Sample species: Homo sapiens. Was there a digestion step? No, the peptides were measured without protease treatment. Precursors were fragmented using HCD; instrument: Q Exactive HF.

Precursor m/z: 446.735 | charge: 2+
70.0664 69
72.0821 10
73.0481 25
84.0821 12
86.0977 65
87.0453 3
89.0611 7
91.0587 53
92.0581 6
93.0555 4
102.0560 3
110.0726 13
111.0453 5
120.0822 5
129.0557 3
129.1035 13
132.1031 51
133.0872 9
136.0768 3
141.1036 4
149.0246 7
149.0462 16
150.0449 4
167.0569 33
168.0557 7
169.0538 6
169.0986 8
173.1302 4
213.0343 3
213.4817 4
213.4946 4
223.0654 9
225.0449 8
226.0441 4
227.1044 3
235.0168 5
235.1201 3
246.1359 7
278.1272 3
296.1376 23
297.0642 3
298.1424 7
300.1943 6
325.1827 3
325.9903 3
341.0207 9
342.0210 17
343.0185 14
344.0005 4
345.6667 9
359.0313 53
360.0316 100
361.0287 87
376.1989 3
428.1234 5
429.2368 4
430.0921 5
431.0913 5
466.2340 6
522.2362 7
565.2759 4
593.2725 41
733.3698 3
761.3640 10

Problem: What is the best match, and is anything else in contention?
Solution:
1. SAHPEAPAL [near certain]

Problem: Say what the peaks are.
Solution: 132.1031 y1 | 300.1943 y3 | 296.1376 b3 | 522.2362 b5 | 593.2725 b6 | 345.6667 b7(2+) | 761.3640 b8 | 278.1272 b3-H2O | 565.2759 a6 | 733.3698 a8 | 298.1424 int PEA | 466.2340 int PEAPA | 70.0664 Imm-P | 86.0977 Imm-L/I | 102.0560 Imm-E | 110.0726 Imm-H

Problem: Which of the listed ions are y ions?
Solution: y1 and y3.

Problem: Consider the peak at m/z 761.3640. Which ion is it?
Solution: Assignment for m/z 761.3640: b8, i.e. the first 8 residues (SAHPEAPA), charge 1+.